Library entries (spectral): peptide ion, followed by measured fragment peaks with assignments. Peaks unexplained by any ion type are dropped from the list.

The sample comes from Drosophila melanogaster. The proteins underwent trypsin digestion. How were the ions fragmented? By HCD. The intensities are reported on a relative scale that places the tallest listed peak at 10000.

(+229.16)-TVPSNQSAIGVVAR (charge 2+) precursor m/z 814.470
158.093: 1375 (y1-NH3), 175.119: 5107 (y1), 229.130: 864 (y2-NH3), 230.170: 7027 (cleaved tag), 246.157: 922 (y2),
303.224: 2735 (a1), 328.199: 522 (y3-NH3), 331.218: 10000 (b1), 402.292: 3171 (a2), 412.277: 1189 (b2-H2O),
427.195: 1111 (internal PSNQ), 430.287: 5797 (b2), 501.317: 787 (y5), 585.264: 514 (internal PSNQSA), 685.438: 530 (y7),
728.418: 694 (b5), 772.471: 637 (y8), 1014.545: 506 (b8), 1198.657: 4207 (y12)
Reliability: very high

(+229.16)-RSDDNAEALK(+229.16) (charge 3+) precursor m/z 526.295
112.087: 731 (R-NH3 immonium), 230.171: 3909 (cleaved tag), 237.155: 557 (b2²⁺), 294.670: 5942 (b3²⁺), 352.183: 10000 (b4²⁺),
376.277: 7002 (y1), 400.691: 1013 (b5-NH3²⁺), 409.205: 4788 (b5²⁺), 444.723: 1420 (b6²⁺), 489.362: 3875 (y2),
509.245: 5713 (b7²⁺), 520.620: 493 (prec-NH3³⁺), 544.765: 1129 (b8²⁺), 560.398: 4539 (y3), 588.329: 740 (b3),
671.428: 657 (y4-H2O), 686.332: 2339 (b4-NH3), 689.441: 1659 (y4), 703.359: 2220 (b4), 800.376: 2286 (b5-NH3),
817.404: 1495 (b5), 860.445: 934 (a6), 871.410: 653 (b6-NH3), 874.522: 886 (y6), 888.435: 762 (b6),
989.482: 859 (a7), 1000.449: 716 (b7-NH3), 1017.484: 1398 (b7), 1060.520: 672 (a8), 1088.511: 745 (b8)
Reliability: very high